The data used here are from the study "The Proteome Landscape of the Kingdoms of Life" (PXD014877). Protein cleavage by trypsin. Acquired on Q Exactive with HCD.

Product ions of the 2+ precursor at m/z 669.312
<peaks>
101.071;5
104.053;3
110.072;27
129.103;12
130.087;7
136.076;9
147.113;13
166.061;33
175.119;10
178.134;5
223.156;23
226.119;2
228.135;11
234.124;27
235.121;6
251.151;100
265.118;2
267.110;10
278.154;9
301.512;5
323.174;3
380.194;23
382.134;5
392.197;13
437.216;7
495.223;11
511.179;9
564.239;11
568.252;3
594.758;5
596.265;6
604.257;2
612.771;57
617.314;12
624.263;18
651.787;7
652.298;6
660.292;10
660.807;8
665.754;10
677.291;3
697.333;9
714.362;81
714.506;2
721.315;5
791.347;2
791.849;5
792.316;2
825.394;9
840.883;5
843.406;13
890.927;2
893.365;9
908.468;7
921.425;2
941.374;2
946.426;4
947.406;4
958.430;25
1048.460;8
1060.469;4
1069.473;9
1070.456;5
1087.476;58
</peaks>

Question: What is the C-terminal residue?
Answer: It is lysine (K).

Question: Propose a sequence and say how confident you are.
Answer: {"LHEDEPPQNMK": "99%"}

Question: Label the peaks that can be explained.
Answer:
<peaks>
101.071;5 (Imm-Q)
104.053;3 (Imm-M)
110.072;27 (Imm-H)
129.103;12 (y1-H2O)
130.087;7 (y1-NH3)
136.076;9 (none)
147.113;13 (y1)
166.061;33 (none)
175.119;10 (none)
178.134;5 (none)
223.156;23 (a2)
226.119;2 (int(PQ))
228.135;11 (none)
234.124;27 (none)
235.121;6 (none)
251.151;100 (b2)
265.118;2 (none)
267.110;10 (int(HE))
278.154;9 (y2)
301.512;5 (none)
323.174;3 (int(PPQ))
380.194;23 (b3)
382.134;5 (int(HED))
392.197;13 (y3)
437.216;7 (int(PPQN))
495.223;11 (b4)
511.179;9 (int(HEDE))
564.239;11 (none)
568.252;3 (int(PPQNM))
594.758;5 (none)
596.265;6 (b10^2+)
604.257;2 (y10-NH3^2+)
612.771;57 (y10^2+)
617.314;12 (y5)
624.263;18 (b5)
651.787;7 (none)
652.298;6 (none)
660.292;10 (none)
660.807;8 (none)
665.754;10 (none)
677.291;3 (none)
697.333;9 (y6-NH3)
714.362;81 (y6)
714.506;2 (none)
721.315;5 (b6)
791.347;2 (none)
791.849;5 (none)
792.316;2 (none)
825.394;9 (y7-H2O)
840.883;5 (none)
843.406;13 (y7)
890.927;2 (none)
893.365;9 (none)
908.468;7 (none)
921.425;2 (none)
941.374;2 (none)
946.426;4 (b8)
947.406;4 (none)
958.430;25 (y8)
1048.460;8 (none)
1060.469;4 (b9)
1069.473;9 (y9-H2O)
1070.456;5 (y9-NH3)
1087.476;58 (y9)
</peaks>

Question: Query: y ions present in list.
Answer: y1, y2, y3, y5, y6, y7, y8, y9 and y10.

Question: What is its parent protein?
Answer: Eukaryotic translation initiation factor 2A (EIF2A, Q5ZKC1, Gallus gallus), residues 461 to 471.

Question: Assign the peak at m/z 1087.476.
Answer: The m/z 1087.476 peak is y9, meaning the last 9 residues (EDEPPQNMK), charge 1+.

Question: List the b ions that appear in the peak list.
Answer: b2, b3, b4, b5, b6, b8, b9 and b10.